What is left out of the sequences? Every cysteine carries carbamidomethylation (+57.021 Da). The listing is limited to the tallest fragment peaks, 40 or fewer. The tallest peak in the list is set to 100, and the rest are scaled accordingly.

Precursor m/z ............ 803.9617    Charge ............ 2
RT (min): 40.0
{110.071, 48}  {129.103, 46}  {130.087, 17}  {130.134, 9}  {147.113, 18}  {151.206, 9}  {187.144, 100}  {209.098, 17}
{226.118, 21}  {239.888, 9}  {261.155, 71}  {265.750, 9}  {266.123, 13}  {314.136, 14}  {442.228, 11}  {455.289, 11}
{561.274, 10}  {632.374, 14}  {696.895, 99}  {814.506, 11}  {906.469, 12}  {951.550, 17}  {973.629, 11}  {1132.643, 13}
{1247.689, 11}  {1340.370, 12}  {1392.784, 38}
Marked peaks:
ion	m/z
imm. H	110.071
y1-18	129.103
y1-17	130.087
y1	147.113
a2	187.144
y2	261.155
internal PTD	314.136
internal PTDK	442.228
internal DLLI	455.289
y12^2	696.895
y7	814.506
y8	951.550
y12	1392.784
Possible sequences: {"TIPTDKHVDLLINK": "90%"}
Modifications: none
Elemental formula: C72H123N19O22
Monoisotopic mass: 1605.9090 Da
Precursor mass error: -0.1 ppm
Share of listed intensity explained: 75%
Bonds covered: 5 of 13
Species: Homo sapiens
Precursor neutral mass: 1605.909 Da

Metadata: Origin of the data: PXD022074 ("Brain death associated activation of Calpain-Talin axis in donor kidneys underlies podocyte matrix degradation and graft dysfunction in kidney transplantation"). Species sampled: Homo sapiens. Sample conditions: run type: fraction series; material: kidney cortex biopsy, pooled; fraction: gel slice 14. enzyme=trypsin. For these measurements the instrument was Q Exactive HF.